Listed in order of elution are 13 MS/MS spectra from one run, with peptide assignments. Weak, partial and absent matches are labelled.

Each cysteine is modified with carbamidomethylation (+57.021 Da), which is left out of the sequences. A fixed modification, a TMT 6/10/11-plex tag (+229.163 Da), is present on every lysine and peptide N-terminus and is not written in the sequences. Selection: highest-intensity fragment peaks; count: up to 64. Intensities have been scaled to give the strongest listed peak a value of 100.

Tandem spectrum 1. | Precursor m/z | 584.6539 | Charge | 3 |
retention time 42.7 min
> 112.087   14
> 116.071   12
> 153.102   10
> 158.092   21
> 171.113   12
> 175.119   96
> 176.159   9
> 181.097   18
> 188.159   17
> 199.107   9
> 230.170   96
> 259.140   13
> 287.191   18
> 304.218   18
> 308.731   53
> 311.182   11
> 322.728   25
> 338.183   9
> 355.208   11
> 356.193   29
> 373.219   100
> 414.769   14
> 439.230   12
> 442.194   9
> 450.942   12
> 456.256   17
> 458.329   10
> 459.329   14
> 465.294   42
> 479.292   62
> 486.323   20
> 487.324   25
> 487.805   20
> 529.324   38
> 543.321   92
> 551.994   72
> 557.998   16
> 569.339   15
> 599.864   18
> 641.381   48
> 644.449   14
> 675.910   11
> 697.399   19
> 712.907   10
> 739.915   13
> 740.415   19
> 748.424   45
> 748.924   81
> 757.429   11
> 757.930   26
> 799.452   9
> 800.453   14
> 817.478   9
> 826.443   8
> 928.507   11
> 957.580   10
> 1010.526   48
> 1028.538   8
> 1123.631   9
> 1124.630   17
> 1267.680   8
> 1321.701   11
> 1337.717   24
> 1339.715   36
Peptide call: GKPSEQLT(ph)PTR
Match probability: 99%
Theoretical neutral mass: 1750.9384 Da
Protein's organism: Homo sapiens
What each peak is:
m/z 175.119: y_1
m/z 373.219: y_3
m/z 287.191: b_1
m/z 644.449: b_2
m/z 322.728: b_2^2+
m/z 414.769: b_4^2+
m/z 957.580: b_5
m/z 479.292: b_5^2+
m/z 543.321: b_6^2+
m/z 599.864: b_7^2+
m/z 158.092: y_1-NH3
m/z 259.140: y_2-NH3
m/z 355.208: y_3-H2O
m/z 356.193: y_3-NH3
m/z 456.256: y_4-H3PO4
m/z 569.339: y_5-H3PO4
m/z 697.399: y_6-H3PO4
m/z 826.443: y_7-H3PO4
m/z 1010.526: y_9-H3PO4
m/z 641.381: b_8-H3PO4^2+
m/z 551.994: precursor-H3PO4^3+
m/z 171.113: int PT-CO
m/z 181.097: int PT-H2O
m/z 199.107: int PT
m/z 442.194: int PSEQ
m/z 112.087: imm. R-NH3
m/z 230.170: intact tag

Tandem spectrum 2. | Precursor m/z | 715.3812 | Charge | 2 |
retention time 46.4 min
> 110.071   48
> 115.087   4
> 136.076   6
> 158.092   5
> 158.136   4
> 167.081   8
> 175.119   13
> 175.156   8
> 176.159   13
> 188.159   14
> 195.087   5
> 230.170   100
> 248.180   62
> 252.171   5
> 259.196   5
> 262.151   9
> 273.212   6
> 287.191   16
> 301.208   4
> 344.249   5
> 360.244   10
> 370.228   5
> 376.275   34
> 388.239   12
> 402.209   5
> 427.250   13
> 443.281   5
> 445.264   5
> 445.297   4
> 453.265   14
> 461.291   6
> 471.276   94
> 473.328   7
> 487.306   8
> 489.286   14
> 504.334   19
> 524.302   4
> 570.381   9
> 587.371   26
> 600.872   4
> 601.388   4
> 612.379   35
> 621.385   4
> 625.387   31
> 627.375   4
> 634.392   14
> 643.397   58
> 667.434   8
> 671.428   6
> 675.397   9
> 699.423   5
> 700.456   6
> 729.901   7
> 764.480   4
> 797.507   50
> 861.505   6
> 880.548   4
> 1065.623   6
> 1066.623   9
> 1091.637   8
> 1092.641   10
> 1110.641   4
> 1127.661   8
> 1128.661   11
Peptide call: GTT(ph)PLM(ox)QK
Match probability: 98%
Theoretical neutral mass: 1428.7453 Da
Protein's organism: Homo sapiens
What each peak is:
m/z 376.275: y_1
m/z 504.334: y_2
m/z 861.505: y_5
m/z 287.191: b_1
m/z 388.239: b_2
m/z 487.306: y_2-NH3
m/z 587.371: y_3-CH4SO
m/z 700.456: y_4-CH4SO
m/z 797.507: y_5-CH4SO
m/z 370.228: b_2-H2O
m/z 471.276: b_3-H3PO4
m/z 259.196: a_1
m/z 360.244: a_2
m/z 230.170: intact tag

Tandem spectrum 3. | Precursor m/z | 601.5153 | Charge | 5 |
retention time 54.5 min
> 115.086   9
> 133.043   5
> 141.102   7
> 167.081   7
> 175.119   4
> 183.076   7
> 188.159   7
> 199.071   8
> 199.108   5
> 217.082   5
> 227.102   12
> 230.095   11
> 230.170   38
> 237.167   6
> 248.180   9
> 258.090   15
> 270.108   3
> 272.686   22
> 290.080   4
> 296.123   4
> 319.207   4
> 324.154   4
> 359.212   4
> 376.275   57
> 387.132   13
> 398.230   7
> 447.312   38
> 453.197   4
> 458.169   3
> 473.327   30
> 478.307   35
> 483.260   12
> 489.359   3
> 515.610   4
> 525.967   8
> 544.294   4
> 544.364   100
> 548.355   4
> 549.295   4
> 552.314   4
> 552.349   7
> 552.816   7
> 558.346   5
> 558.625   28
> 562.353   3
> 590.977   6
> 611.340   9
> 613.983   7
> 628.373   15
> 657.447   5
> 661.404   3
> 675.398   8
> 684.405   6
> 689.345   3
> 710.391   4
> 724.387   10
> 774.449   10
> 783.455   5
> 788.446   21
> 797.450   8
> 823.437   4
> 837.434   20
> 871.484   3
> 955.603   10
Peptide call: EKRT(ph)PAPEPEPCEASELPAK
Match probability: 99%
Theoretical neutral mass: 3002.5393 Da
Protein's organism: Homo sapiens
What each peak is:
m/z 376.275: y_1
m/z 447.312: y_2
m/z 544.364: y_3
m/z 272.686: y_3^2+
m/z 657.447: y_4
m/z 359.212: b_1
m/z 611.340: b_6^2+
m/z 724.387: b_8^2+
m/z 483.260: b_8^3+
m/z 515.610: b_9^3+
m/z 837.434: b_10^2+
m/z 558.625: b_10^3+
m/z 590.977: b_11^3+
m/z 955.603: b_4-H3PO4
m/z 478.307: b_4-H3PO4^2+
m/z 562.353: b_6-H3PO4^2+
m/z 675.398: b_8-H3PO4^2+
m/z 788.446: b_10-H3PO4^2+
m/z 199.071: int SE-H2O
m/z 199.108: int PE-CO
m/z 217.082: int SE
m/z 227.102: int PE
m/z 230.095: int PC-CO
m/z 258.090: int PC
m/z 290.080: int CE
m/z 324.154: int PEP
m/z 387.132: int EPC
m/z 453.197: int PEPE
m/z 458.169: int PCEA
m/z 133.043: imm. C(cam)
m/z 230.170: intact tag

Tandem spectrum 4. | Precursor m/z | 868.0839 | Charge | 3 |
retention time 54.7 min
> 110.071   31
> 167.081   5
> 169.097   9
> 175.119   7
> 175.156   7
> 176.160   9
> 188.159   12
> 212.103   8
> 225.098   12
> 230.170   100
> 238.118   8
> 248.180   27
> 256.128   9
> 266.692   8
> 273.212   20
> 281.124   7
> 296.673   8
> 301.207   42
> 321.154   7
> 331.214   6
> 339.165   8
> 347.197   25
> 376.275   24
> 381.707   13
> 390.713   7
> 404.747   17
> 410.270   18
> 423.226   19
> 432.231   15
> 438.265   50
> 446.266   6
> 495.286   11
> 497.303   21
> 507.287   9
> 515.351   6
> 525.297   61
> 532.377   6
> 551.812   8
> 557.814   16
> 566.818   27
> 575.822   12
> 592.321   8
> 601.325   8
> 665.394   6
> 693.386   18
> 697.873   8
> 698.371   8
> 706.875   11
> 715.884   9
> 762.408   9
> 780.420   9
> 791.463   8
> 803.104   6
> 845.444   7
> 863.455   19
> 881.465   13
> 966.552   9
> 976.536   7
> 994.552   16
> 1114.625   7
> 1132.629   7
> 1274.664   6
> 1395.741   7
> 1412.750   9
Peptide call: AHSPASTLPNS(ph)PGST(ph)FERK
Match probability: 80%
Runners-up: AHSPASTLPNS(ph)PGS(ph)TFERK (prob. 15%)
Protein's organism: Homo sapiens
What each peak is (best match):
m/z 376.275: y_1
m/z 532.377: y_2
m/z 266.692: y_2^2+
m/z 331.214: y_3^2+
m/z 404.747: y_4^2+
m/z 301.207: b_1
m/z 438.265: b_2
m/z 525.297: b_3
m/z 693.386: b_5
m/z 347.197: b_5^2+
m/z 780.420: b_6
m/z 390.713: b_6^2+
m/z 881.465: b_7
m/z 994.552: b_8
m/z 515.351: y_2-NH3
m/z 791.463: y_4-NH3
m/z 446.266: y_5-H3PO4^2+
m/z 1132.629: y_8-H3PO4
m/z 566.818: y_8-H3PO4^2+
m/z 507.287: b_3-H2O
m/z 762.408: b_6-H2O
m/z 381.707: b_6-H2O^2+
m/z 863.455: b_7-H2O
m/z 432.231: b_7-H2O^2+
m/z 976.536: b_8-H2O
m/z 1274.664: b_11-H3PO4
m/z 273.212: a_1
m/z 410.270: a_2
m/z 497.303: a_3
m/z 665.394: a_5
m/z 966.552: a_8
m/z 169.097: int PA
m/z 212.103: int PN
m/z 225.098: int HS
m/z 238.118: int SPA-H2O
m/z 256.128: int SPA
m/z 110.071: imm. H
m/z 230.170: intact tag

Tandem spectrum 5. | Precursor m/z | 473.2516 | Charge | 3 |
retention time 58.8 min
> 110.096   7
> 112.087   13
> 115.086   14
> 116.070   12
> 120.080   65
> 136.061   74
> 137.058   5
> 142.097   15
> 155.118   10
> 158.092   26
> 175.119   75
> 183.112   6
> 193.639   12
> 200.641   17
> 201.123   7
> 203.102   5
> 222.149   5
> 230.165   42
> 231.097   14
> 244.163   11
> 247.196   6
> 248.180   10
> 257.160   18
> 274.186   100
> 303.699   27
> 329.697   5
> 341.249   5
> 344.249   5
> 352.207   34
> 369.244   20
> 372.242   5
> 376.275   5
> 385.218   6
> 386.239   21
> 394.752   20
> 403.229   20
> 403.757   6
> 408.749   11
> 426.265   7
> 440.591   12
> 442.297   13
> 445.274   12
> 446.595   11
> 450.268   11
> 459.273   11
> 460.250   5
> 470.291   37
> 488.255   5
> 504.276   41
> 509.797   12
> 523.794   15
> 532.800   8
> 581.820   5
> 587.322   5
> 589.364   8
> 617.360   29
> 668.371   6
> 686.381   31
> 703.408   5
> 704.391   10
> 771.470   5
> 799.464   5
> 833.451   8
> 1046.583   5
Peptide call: RTFS(ph)LTEVR
Match probability: 98%
Theoretical neutral mass: 1416.7329 Da
Protein's organism: Homo sapiens
What each peak is:
m/z 175.119: y_1
m/z 274.186: y_2
m/z 403.229: y_3
m/z 504.276: y_4
m/z 617.360: y_5
m/z 193.639: b_1^2+
m/z 244.163: b_2^2+
m/z 158.092: y_1-NH3
m/z 257.160: y_2-NH3
m/z 385.218: y_3-H2O
m/z 686.381: y_6-H3PO4
m/z 833.451: y_7-H3PO4
m/z 470.291: b_2-NH3
m/z 703.408: b_4-H3PO4
m/z 352.207: b_4-H3PO4^2+
m/z 408.749: b_5-H3PO4^2+
m/z 459.273: b_6-H3PO4^2+
m/z 1046.583: b_7-H3PO4
m/z 523.794: b_7-H3PO4^2+
m/z 440.591: precursor-H3PO4^3+
m/z 203.102: int TE-CO
m/z 231.097: int TE
m/z 112.087: imm. R-NH3
m/z 120.080: imm. F

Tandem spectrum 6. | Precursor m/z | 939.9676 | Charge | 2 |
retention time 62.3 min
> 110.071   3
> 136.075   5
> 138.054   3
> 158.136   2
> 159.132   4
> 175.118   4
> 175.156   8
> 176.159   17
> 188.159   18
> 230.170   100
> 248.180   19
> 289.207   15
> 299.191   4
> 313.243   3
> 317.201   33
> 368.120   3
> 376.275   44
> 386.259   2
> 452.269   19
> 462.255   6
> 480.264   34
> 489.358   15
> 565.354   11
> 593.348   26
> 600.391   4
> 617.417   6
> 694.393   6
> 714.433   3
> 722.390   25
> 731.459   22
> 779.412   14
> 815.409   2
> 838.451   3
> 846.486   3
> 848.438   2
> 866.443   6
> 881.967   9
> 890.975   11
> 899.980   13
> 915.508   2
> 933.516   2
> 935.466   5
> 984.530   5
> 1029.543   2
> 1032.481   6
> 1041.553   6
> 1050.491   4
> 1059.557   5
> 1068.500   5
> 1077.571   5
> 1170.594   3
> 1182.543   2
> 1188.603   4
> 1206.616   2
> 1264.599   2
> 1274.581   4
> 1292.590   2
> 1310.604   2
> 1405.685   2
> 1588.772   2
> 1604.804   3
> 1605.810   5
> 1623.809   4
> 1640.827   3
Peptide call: SYLEGSS(ph)DNQLK
Match probability: 80%
Runners-up: SYLEGS(ph)SDNQLK (prob. 20%)
Protein's organism: Homo sapiens
What each peak is (best match):
m/z 376.275: y_1
m/z 489.358: y_2
m/z 617.417: y_3
m/z 731.459: y_4
m/z 846.486: y_5
m/z 317.201: b_1
m/z 480.264: b_2
m/z 593.348: b_3
m/z 722.390: b_4
m/z 779.412: b_5
m/z 866.443: b_6
m/z 600.391: y_3-NH3
m/z 714.433: y_4-NH3
m/z 915.508: y_6-H3PO4
m/z 1059.557: y_8-H3PO4
m/z 1188.603: y_9-H3PO4
m/z 462.255: b_2-H2O
m/z 848.438: b_6-H2O
m/z 935.466: b_7-H3PO4
m/z 1050.491: b_8-H3PO4
m/z 1292.590: b_10-H3PO4
m/z 1405.685: b_11-H3PO4
m/z 289.207: a_1
m/z 452.269: a_2
m/z 565.354: a_3
m/z 694.393: a_4
m/z 838.451: a_6
m/z 890.975: precursor-H3PO4^2+
m/z 136.075: imm. Y
m/z 230.170: intact tag

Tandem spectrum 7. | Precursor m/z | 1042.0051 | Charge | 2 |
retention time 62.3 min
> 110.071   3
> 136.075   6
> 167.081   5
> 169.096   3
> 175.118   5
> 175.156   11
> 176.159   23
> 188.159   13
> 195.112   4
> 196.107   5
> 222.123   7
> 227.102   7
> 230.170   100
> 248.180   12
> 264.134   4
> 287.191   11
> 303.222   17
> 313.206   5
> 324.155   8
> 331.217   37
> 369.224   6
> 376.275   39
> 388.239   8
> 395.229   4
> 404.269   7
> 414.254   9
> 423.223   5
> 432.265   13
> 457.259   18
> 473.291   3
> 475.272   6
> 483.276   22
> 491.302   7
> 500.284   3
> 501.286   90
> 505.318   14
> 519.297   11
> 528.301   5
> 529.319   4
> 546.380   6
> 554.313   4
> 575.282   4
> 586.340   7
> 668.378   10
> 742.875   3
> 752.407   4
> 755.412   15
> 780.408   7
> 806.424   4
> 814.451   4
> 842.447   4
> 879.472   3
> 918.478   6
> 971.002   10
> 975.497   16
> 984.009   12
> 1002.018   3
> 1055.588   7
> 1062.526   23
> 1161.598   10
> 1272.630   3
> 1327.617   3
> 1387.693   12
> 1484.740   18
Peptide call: TTS(ph)PPEVSGYSYEK
Match probability: 99%
Theoretical neutral mass: 2081.9964 Da
Protein's organism: Homo sapiens
What each peak is:
m/z 376.275: y_1
m/z 505.318: y_2
m/z 668.378: y_3
m/z 755.412: y_4
m/z 918.478: y_5
m/z 975.497: y_6
m/z 1062.526: y_7
m/z 1161.598: y_8
m/z 1387.693: y_10
m/z 1484.740: y_11
m/z 742.875: y_11^2+
m/z 331.217: b_1
m/z 432.265: b_2
m/z 1272.630: y_9-H2O
m/z 414.254: b_2-H2O
m/z 501.286: b_3-H3PO4
m/z 303.222: a_1
m/z 404.269: a_2
m/z 195.112: int PP
m/z 227.102: int PE
m/z 324.155: int PPE
m/z 423.223: int PPEV
m/z 136.075: imm. Y
m/z 230.170: intact tag

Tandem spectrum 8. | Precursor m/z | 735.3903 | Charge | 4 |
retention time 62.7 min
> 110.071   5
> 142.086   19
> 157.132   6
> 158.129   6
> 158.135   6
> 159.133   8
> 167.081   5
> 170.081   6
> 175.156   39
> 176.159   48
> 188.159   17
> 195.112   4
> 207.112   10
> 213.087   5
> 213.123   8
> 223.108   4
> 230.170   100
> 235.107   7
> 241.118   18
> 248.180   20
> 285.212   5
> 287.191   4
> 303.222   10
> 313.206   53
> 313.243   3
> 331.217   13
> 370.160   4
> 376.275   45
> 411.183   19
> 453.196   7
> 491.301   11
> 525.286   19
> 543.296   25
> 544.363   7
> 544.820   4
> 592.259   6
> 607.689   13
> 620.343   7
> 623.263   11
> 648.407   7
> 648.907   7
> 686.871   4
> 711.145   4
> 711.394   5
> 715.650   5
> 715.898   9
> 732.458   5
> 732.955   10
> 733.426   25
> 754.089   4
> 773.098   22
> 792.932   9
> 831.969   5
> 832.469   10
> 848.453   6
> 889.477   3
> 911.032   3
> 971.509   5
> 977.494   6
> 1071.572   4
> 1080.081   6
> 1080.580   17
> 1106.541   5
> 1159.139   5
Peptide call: T(ph)PNGPNIDKKEEDLEDK
Match probability: 90%
Theoretical neutral mass: 2937.5508 Da
Protein's organism: Homo sapiens
What each peak is:
m/z 376.275: y_1
m/z 491.301: y_2
m/z 620.343: y_3
m/z 733.426: y_4
m/z 848.453: y_5
m/z 977.494: y_6
m/z 1106.541: y_7
m/z 911.032: y_9^2+
m/z 607.689: y_9^3+
m/z 754.089: y_13^3+
m/z 1159.139: y_14^2+
m/z 773.098: y_14^3+
m/z 411.183: b_1
m/z 230.170: intact tag

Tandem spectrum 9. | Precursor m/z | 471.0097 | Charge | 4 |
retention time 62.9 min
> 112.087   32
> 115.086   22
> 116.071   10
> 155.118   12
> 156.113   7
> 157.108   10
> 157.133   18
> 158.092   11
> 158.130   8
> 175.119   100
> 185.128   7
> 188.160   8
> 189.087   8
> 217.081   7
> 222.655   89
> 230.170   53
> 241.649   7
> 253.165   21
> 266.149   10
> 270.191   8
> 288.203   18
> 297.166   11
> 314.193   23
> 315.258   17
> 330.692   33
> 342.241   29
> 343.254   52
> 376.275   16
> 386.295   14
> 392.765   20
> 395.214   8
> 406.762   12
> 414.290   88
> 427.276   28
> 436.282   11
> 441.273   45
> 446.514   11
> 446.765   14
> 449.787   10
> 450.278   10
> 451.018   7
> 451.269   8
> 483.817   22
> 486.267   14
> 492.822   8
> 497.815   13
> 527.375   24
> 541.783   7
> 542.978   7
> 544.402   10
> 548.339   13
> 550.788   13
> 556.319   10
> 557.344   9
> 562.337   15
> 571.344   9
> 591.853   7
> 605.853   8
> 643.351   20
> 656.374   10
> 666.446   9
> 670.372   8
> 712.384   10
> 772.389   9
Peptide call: LAIRES(ph)IESEIRR
Match probability: 99%
Theoretical neutral mass: 1880.0084 Da
Protein's organism: Homo sapiens
What each peak is:
m/z 175.119: y_1
m/z 222.655: y_3^2+
m/z 330.692: y_5^2+
m/z 395.214: y_6^2+
m/z 343.254: b_1
m/z 414.290: b_2
m/z 527.375: b_3
m/z 342.241: b_4^2+
m/z 406.762: b_5^2+
m/z 157.108: y_1-H2O
m/z 158.092: y_1-NH3
m/z 314.193: y_2-NH3
m/z 427.276: y_3-NH3
m/z 556.319: y_4-NH3
m/z 643.351: y_5-NH3
m/z 772.389: y_6-NH3
m/z 486.267: y_8-H3PO4^2+
m/z 550.788: y_9-H3PO4^2+
m/z 666.446: b_4-NH3
m/z 441.273: b_6-H3PO4^2+
m/z 497.815: b_7-H3PO4^2+
m/z 562.337: b_8-H3PO4^2+
m/z 605.853: b_9-H3PO4^2+
m/z 670.372: b_10-H3PO4^2+
m/z 315.258: a_1
m/z 386.295: a_2
m/z 446.514: precursor-H3PO4^4+
m/z 157.133: int AI-CO
m/z 185.128: int AI
m/z 189.087: int ES-CO
m/z 217.081: int ES
m/z 270.191: int IR
m/z 112.087: imm. R-NH3
m/z 230.170: intact tag
m/z 446.765: precursor-H3PO4^4+ M+1

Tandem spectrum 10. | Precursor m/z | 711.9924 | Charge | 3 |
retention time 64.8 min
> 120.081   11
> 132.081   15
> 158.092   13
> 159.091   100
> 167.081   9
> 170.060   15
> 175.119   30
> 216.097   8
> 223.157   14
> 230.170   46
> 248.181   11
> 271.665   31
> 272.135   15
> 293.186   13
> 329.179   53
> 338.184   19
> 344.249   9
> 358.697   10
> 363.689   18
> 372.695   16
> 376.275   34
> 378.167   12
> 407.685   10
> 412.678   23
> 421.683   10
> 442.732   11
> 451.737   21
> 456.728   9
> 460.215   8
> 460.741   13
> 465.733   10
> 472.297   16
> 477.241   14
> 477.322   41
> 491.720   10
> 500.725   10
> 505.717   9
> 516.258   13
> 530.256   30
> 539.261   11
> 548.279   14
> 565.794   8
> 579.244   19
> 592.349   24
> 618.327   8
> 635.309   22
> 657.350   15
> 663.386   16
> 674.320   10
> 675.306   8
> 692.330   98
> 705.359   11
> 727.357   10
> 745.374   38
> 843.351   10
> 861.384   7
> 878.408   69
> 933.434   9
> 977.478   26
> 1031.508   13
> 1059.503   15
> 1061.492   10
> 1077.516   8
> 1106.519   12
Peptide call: RSS(ph)DSWEVWGSASTNR
Match probability: 65%
Runners-up: RS(ph)SDSWEVWGSASTNR (prob. 30%)
Protein's organism: Homo sapiens
What each peak is (best match):
m/z 175.119: y_1
m/z 477.241: y_4
m/z 548.279: y_5
m/z 635.309: y_6
m/z 692.330: y_7
m/z 878.408: y_8
m/z 977.478: y_9
m/z 1106.519: y_10
m/z 378.167: b_4^2+
m/z 421.683: b_5^2+
m/z 579.244: b_7^2+
m/z 158.092: y_1-NH3
m/z 272.135: y_2-NH3
m/z 460.215: y_4-NH3
m/z 674.320: y_7-H2O
m/z 675.306: y_7-NH3
m/z 861.384: y_8-NH3
m/z 271.665: b_3-H3PO4^2+
m/z 657.350: b_4-H3PO4
m/z 329.179: b_4-H3PO4^2+
m/z 372.695: b_5-H3PO4^2+
m/z 412.678: b_5-H2O^2+
m/z 465.733: b_6-H3PO4^2+
m/z 505.717: b_6-H2O^2+
m/z 1059.503: b_7-H3PO4
m/z 530.256: b_7-H3PO4^2+
m/z 216.097: int TN
m/z 159.091: imm. W
m/z 230.170: intact tag

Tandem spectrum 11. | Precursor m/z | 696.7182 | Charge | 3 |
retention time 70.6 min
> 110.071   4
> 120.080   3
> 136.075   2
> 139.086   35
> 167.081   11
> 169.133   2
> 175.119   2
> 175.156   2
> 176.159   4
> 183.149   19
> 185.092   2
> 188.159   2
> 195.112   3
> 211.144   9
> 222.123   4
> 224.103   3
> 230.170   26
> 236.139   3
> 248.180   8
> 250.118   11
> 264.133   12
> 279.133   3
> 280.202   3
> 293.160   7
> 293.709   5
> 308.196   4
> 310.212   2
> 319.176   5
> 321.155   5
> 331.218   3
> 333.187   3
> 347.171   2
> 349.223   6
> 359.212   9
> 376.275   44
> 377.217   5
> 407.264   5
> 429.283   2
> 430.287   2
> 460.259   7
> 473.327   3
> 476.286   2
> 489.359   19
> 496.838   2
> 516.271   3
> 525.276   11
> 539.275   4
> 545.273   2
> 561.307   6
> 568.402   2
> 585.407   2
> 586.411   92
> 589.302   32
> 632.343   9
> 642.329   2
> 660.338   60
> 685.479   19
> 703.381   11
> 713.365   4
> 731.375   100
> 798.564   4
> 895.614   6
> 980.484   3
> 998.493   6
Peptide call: ETEAAPTS(ph)PPIVPLK
Match probability: 80%
Runners-up: ETEAAPT(ph)SPPIVPLK (prob. 20%)
Protein's organism: Homo sapiens
What each peak is (best match):
m/z 376.275: y_1
m/z 489.359: y_2
m/z 586.411: y_3
m/z 293.709: y_3^2+
m/z 685.479: y_4
m/z 798.564: y_5
m/z 895.614: y_6
m/z 496.838: y_7^2+
m/z 359.212: b_1
m/z 460.259: b_2
m/z 589.302: b_3
m/z 660.338: b_4
m/z 731.375: b_5
m/z 568.402: y_3-H2O
m/z 642.329: b_4-H2O
m/z 713.365: b_5-H2O
m/z 998.493: b_8-H3PO4
m/z 331.218: a_1
m/z 561.307: a_3
m/z 632.343: a_4
m/z 703.381: a_5
m/z 183.149: int PI-CO
m/z 195.112: int PP
m/z 211.144: int PI
m/z 308.196: int PPI
m/z 310.212: int PIV
m/z 407.264: int PPIV
m/z 230.170: intact tag

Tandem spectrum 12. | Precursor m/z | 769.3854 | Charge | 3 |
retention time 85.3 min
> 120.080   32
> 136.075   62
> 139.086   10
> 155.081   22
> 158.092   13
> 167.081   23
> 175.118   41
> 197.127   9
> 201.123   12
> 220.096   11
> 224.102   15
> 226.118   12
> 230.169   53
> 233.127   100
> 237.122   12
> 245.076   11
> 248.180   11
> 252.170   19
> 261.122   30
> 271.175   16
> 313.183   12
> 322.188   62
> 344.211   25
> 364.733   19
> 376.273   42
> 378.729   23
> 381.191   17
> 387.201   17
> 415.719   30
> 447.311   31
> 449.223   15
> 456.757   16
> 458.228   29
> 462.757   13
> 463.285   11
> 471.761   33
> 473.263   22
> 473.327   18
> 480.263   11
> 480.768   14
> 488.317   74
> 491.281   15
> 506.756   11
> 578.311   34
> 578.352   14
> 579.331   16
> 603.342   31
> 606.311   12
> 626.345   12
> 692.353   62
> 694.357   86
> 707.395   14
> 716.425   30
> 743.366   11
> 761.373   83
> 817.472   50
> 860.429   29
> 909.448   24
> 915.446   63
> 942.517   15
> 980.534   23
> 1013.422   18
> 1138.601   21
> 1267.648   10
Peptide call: YSVDPS(ph)IVNISDEMAK
Match probability: 98%
Theoretical neutral mass: 2305.1319 Da
What each peak is:
m/z 376.273: y_1
m/z 447.311: y_2
m/z 578.352: y_3
m/z 707.395: y_4
m/z 909.448: y_6
m/z 480.263: b_2
m/z 579.331: b_3
m/z 694.357: b_4
m/z 860.429: b_6-H3PO4
m/z 136.075: imm. Y
m/z 230.169: intact tag

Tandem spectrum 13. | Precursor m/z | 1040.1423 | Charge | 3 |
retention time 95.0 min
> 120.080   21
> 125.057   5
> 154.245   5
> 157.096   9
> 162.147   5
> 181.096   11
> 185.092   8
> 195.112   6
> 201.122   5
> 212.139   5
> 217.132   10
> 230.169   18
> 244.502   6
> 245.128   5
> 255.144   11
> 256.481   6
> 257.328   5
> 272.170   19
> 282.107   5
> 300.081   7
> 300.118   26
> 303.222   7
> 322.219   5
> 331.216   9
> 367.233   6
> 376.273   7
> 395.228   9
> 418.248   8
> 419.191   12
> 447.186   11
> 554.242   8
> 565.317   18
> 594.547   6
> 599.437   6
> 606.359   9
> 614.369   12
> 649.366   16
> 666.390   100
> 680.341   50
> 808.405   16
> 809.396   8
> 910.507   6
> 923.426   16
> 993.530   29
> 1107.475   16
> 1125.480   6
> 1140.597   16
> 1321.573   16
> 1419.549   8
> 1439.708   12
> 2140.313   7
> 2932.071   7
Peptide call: TSFDQDS(ph)DVDIFPSDFPTEPPSLPR
Match probability: 99%
Theoretical neutral mass: 3117.4059 Da
Protein's organism: Homo sapiens
What each peak is:
m/z 272.170: y_2
m/z 666.390: y_6
m/z 993.530: y_9
m/z 1140.597: y_10
m/z 1439.708: y_13
m/z 331.216: b_1
m/z 418.248: b_2
m/z 565.317: b_3
m/z 680.341: b_4
m/z 808.405: b_5
m/z 923.426: b_6
m/z 1419.549: b_10
m/z 255.144: y_2-NH3
m/z 649.366: y_6-NH3
m/z 1107.475: b_8-H3PO4
m/z 1321.573: b_10-H3PO4
m/z 303.222: a_1
m/z 157.096: int PS-CO
m/z 185.092: int PS
m/z 195.112: int PP
m/z 201.122: int SL
m/z 217.132: int FP-CO
m/z 245.128: int FP
m/z 282.107: int PSD-H2O
m/z 300.118: int PSD
m/z 395.228: int PPSL
m/z 447.186: int FPSD
m/z 120.080: imm. F
m/z 230.169: intact tag

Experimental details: Sampled organism(s): Homo sapiens. Recorded for this sample: strain: KKU-213; material: biliary tract cancer cells; extract: IMAC phosphopeptide enrichment. Proteolysis: trypsin. Recorded on Q Exactive.